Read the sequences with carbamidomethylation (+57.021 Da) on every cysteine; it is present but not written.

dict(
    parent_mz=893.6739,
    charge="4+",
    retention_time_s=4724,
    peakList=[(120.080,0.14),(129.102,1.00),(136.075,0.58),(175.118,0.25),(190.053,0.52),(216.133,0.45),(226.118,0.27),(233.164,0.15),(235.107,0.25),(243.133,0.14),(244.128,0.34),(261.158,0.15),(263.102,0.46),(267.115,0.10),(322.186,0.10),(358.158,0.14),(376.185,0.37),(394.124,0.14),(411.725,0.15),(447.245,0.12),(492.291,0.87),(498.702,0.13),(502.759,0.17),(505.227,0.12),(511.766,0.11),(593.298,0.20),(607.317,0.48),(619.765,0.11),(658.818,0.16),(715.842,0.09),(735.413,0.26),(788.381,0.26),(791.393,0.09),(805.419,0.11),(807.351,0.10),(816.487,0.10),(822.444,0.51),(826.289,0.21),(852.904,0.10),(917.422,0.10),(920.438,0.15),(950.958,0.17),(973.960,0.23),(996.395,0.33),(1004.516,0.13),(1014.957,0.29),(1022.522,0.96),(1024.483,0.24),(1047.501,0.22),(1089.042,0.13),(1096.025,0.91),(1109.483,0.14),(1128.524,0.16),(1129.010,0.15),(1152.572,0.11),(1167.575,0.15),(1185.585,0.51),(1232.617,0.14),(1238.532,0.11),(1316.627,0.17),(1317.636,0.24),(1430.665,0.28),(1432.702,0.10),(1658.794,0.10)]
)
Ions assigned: 120.080 [Imm-F], 136.075 [Imm-Y], 175.118 [y1], 190.053 [b1], 216.133 [SK internal], 233.164 [FI-CO internal], 243.133 [LE internal], 244.128 [DK internal], 261.158 [FI internal], 322.186 [y2], 358.158 [IED internal], 394.124 [YDD internal], 411.725 [y7^2+], 447.245 [y8^2+], 492.291 [y4], 498.702 [b8^2+], 502.759 [y9-H2O^2+], 505.227 [FIED internal], 511.766 [y9^2+], 593.298 [y10^2+], 607.317 [y5], 619.765 [b10^2+], 658.818 [y11^2+], 715.842 [y12^2+], 735.413 [y6], 805.419 [y7-NH3], 822.444 [y7], 826.289 [b6], 950.958 [y16^2+], 996.395 [b8], 1004.516 [y9-H2O], 1014.957 [b17^2+], 1022.522 [y9], 1024.483 [y17^2+], 1109.483 [b9], 1128.524 [b19^2+], 1167.575 [y20^2+], 1185.585 [y10], 1238.532 [b10], 1316.627 [y11], 1317.636 [y11 iso1], 1430.665 [y12], 1658.794 [y14]
Candidates, best first:
* [Acetyl]-M[Oxidation]DKYDDLGLEASKFIEDLNMYEASKDGLFR (0.99)
Mods: acetylation on the N-terminus and oxidation on M1
Chemical formula: C157H239N37O54S2
Calculated mass: 3570.6535 Da
Precursor mass error: +3.6 ppm
Cleavages seen: 20 of 29
Protein match: LIM domain-containing protein 1 (LIMD1, Q9UGP4)
Residues: 1-30
Protein's organism: Homo sapiens
Observed mass: 3570.666 Da
Stretches of unproven order: D2-D6, L7-G8, A11-K13, I15-E16, G27-L28

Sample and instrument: The specimen is from Homo sapiens. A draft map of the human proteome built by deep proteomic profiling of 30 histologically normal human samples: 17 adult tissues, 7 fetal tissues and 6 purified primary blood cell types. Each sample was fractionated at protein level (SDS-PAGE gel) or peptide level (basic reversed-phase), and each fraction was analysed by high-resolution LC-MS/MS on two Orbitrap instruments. The proteins had been digested by trypsin. Fragmented using HCD.